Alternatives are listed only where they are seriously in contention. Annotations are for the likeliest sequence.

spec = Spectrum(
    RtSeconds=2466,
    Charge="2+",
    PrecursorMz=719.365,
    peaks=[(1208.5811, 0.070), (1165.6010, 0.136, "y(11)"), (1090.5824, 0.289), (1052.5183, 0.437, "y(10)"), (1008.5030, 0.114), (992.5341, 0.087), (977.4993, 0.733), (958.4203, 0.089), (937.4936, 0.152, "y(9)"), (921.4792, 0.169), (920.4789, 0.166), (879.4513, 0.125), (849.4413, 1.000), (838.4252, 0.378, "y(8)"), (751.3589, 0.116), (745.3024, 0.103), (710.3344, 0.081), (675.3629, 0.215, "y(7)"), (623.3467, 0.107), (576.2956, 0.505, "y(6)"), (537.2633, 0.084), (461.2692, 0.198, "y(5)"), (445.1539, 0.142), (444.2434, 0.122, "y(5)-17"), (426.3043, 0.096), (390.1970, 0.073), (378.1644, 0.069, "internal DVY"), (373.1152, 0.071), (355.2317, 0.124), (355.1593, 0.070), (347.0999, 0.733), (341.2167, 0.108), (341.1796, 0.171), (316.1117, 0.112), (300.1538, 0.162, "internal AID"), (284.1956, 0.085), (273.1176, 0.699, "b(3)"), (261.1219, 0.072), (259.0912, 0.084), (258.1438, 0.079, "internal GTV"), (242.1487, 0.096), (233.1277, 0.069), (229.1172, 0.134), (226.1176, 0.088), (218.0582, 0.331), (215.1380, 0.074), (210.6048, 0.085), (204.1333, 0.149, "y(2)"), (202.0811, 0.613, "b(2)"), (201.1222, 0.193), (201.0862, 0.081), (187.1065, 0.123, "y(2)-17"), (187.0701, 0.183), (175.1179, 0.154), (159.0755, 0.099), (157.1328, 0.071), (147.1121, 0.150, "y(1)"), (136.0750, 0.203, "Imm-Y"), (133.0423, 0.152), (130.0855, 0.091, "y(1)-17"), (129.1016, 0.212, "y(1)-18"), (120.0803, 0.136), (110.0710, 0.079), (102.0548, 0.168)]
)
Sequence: SNAIDVYVN(+0.98)GTVGK
Conf.: 99%
PTMs: deamidation on N9
Calculated monoisotopic mass: 1436.7147 Da
Matched intensity: 39%
Bonds covered: 10 of 13
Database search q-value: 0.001

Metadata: The sample is from Actinia fragacea. Experimental condition: extract: SDT buffer protein extract, trypsin digest. Protease: trypsin. How were the spectra acquired? On Q Exactive HF, using HCD.